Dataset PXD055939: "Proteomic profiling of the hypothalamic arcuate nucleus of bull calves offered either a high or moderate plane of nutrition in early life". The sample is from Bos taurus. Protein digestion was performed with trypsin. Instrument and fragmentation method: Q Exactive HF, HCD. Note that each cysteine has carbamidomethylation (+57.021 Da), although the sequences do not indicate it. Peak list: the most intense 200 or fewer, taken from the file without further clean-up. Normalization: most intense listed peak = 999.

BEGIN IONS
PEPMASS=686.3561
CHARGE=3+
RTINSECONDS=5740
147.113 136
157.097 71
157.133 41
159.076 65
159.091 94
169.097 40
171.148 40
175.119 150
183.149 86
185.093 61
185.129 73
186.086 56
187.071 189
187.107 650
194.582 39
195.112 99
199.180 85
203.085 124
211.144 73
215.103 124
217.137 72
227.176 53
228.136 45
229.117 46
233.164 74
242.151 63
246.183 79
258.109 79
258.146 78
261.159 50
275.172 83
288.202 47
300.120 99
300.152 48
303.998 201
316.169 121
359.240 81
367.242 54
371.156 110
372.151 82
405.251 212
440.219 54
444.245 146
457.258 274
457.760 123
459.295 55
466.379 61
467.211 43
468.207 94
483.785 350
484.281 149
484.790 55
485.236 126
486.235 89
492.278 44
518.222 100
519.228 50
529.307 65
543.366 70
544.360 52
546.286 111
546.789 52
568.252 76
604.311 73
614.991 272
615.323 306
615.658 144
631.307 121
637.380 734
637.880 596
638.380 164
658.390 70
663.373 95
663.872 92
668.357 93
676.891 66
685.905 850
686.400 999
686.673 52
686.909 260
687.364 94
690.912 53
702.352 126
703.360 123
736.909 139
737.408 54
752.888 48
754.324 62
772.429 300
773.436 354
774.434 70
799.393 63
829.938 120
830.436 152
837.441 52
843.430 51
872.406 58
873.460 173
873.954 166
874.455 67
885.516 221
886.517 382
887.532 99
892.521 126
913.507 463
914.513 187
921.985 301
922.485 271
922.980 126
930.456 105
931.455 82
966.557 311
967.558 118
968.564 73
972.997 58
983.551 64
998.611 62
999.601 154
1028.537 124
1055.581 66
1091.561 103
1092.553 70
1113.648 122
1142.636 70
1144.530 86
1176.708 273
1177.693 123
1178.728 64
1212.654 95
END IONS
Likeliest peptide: DVPSDAFIALDPLGDREVK [0.99]
Mods: none
Chemical formula: C91H145N23O31
Calculated mass: 2056.0477 Da
Precursor mass error: -0.6 ppm
Explained intensity: 29%
Bond coverage: 11 of 18
Source protein: DAB adaptor protein 2 (DAB2, F1N371)
Taxon: Bos taurus
Neutral mass: 2056.046 Da
Annotation: 187.107 [a2]; 913.507 [y8]; 615.323 [y17^3+ isotope]; 921.985 [y17^2+]; 772.429 [y14^2+]; 457.258 [y8^2+]; 614.991 [y17^3+]; 922.485 [y17^2+ isotope]; 914.513 [y8 isotope]; 873.460 [y16^2+]; 830.436 [y15^2+ isotope]; 615.658 [y17^3+ 2nd isotope]; 736.909 [y13^2+]; 147.113 [y1]; 922.980 [y17^2+ 2nd isotope]; 1028.537 [y9]; 215.103 [b2]; 457.760 [y8^2+ isotope]; 631.307 [internal PSDAFI]; 829.938 [y15^2+]; 371.156 [internal PSDA]; 518.222 [internal PSDAF]; 300.120 [internal PSD]; 663.373 [y12^2+]; 1212.654 [y11]; 663.872 [y12^2+ isotope]; 246.183 [y2]; 737.408 [y13^2+ isotope]; 519.228 [internal PSDAF isotope]
Probable second peptide in the scan: DAANLLNDALAIR (2+), giving 175.119 [y1]; 187.071 [b2]; 258.109 [b3]; 288.202 [y2]; 359.240 [y3]; 372.151 [b4]; 485.236 [b5]; 543.366 [y5]; 658.390 [y6]; 885.516 [y8]